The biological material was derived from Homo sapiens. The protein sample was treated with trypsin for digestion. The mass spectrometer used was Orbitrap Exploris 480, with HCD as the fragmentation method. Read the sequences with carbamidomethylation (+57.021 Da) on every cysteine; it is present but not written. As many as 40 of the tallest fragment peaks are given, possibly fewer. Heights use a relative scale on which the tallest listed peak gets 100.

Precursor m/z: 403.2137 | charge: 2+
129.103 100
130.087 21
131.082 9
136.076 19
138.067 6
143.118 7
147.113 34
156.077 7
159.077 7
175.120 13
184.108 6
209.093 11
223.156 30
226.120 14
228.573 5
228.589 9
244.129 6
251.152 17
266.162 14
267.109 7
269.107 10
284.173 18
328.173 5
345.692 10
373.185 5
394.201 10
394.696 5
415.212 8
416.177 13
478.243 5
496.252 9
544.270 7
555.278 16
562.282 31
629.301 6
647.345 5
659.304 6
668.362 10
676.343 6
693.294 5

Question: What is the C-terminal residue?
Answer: That is lysine (K).

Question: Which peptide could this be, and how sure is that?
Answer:
1. HITGSYK (confidence 0.99)

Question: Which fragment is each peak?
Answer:
y1-H2O+	129.103
y1-NH3+	130.087
immonium Y	136.076
y1+	147.113
a2+	223.156
b2+	251.152
b5-H2O+	478.243
b5+	496.252
y5+	555.278
y6+	668.362

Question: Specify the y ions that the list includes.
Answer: y1, y5 and y6.